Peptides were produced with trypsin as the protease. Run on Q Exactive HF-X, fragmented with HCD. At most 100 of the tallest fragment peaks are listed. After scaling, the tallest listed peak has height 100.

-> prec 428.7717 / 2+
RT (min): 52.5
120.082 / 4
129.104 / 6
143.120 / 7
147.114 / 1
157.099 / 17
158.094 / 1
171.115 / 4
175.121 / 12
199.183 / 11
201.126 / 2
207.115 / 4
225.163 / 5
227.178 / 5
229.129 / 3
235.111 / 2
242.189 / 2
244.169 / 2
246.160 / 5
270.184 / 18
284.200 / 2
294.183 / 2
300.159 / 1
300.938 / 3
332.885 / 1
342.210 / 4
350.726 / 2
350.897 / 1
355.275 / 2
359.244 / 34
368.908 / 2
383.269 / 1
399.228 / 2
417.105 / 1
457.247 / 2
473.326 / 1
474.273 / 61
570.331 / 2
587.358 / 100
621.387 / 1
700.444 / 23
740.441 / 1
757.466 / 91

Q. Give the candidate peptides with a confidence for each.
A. VGILDLAR (confident)

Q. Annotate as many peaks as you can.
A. y5 = 587.358; y7 = 757.466; y4 = 474.273; y3 = 359.244; y6 = 700.444; b3 = 270.184; b2 = 157.099; y1 = 175.121; IL-CO internal = 199.183; GI-CO internal = 143.120; a2 = 129.104; IL internal = 227.178; y2 = 246.160; y6-NH3^2 = 342.210; GI internal = 171.115; y6^2 = 350.726; y4-NH3 = 457.247; y5^2 = 294.183; a4 = 355.275; a3 = 242.189; y5-NH3 = 570.331; GIL internal = 284.200; GILD internal = 399.228; y1-NH3 = 158.094; y7-NH3 = 740.441; DLA internal = 300.159; b4 = 383.269

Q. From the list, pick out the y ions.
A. y1, y2, y3, y4, y5, y6 and y7.

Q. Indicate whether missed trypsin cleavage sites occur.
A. The peptide contains none.

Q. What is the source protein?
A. Cytochrome ubiquinol oxidase subunit I (KII88_06985, A0AB35G0G5, Leuconostoc gelidum), residues 5 to 12; it is shared, with other genes numbering 2.